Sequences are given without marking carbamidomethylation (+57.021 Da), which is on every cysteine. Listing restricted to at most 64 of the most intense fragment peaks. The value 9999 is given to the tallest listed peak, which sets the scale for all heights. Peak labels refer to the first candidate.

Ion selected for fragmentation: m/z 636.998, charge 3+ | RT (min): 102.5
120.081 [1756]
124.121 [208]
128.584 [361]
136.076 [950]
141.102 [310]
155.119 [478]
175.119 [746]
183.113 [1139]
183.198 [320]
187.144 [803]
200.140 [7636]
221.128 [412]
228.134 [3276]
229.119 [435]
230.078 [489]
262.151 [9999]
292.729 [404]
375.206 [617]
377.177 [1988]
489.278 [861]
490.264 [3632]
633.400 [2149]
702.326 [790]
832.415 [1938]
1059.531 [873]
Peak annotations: y1 +R 175.119 | y2 +S 262.151 | y3 +N[+0.9840] 377.177 | y4 +L 490.264 | y7 +NDI 832.415 | y9 +NL 1059.531 | b2 +NI 228.134 | b3 +F 375.206 | a2 200.140 | internal DI 229.119 | internal ND 230.078 | F immonium 120.081
Assignment: NIFTFNLNLNDILN[+0.9840]SR
Estimated confidence: 50%
Lower-ranked matches: NIFTFNLNLNDIIN[+0.9840]SR (50%)

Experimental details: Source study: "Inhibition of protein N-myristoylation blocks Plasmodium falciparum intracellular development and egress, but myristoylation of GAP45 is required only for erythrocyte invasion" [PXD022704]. Species: Plasmodium falciparum 3D7. Saponin-lysed parasites; YnMyr-labelled proteins clicked to AzTB biotin, neutravidin-enriched, reduced, alkylated, on-bead trypsin digested, StageTip desalted; nanoLC C18 50 cm, Q Exactive DDA HCD, label-free quantification. Sample details: strain: 3D7; material: schizont-stage parasites (saponin-lysed infected erythrocytes); treatment: vehicle (DMSO); time: 11 hours labelling, 34 to 45 hours post-invasion; medium: RPMI 1640 with Albumax II; extract: YnMyr-labelled proteins, neutravidin enriched. The protease used was trypsin. Analysis was carried out on Q Exactive.